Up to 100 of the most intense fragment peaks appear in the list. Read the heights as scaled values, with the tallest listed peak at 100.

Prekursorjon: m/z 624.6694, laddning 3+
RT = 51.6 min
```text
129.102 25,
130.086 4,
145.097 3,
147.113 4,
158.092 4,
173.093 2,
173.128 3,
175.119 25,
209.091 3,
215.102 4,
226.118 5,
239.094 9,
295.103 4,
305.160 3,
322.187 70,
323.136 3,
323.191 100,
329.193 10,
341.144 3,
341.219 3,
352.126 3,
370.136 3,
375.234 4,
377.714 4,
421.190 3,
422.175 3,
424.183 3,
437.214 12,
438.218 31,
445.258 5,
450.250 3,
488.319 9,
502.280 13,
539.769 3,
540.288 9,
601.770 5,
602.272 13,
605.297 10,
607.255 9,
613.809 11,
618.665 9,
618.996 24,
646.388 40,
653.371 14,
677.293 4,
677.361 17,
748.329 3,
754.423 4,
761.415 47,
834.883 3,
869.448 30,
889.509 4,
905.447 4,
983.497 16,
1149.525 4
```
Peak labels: 761.42 [y7], 646.39 [y6], 869.45 [b8], 175.12 [y1], 619.00 [prec-17(3+)], 983.50 [b9], 653.37 [b6], 502.28 [y9(2+)], 613.81 [b11(2+)], 329.19 [b3], 605.30 [b11-17(2+)], 540.29 [b5], 618.67 [prec-18(3+)], 488.32 [y4], 445.26 [y8(2+)], 158.09 [y1-17], 889.51 [y8], 754.42 [b7], 375.23 [y3], 377.71 [b7(2+)], 145.10 [a2], 173.09 [b2]
Peptide call: TARPNITDNKDGTITVR
Posterior probability: 99%
Other contenders: n/a
Modified residues: none; Theoretical neutral mass: 1870.9861 Da; Mass error: +0.2 ppm; Backbone bonds with an ion: 12 of 16; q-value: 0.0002; Protein: Filamin-C (FLNC, Q14315); Species: Homo sapiens; Precursor neutral mass: 1870.986 Da; Residues the ladder does not order: T1-A2, P4-N5, G12-T13, T15-V16

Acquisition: Sample: Homo sapiens. Sample details: strain: LX-2; material: hepatic stellate cell lysate (in vitro labeling); comparison: 10 µM DP-PT probe versus no-probe control. Proteolytic enzyme: trypsin. Acquisition: HCD on Q Exactive.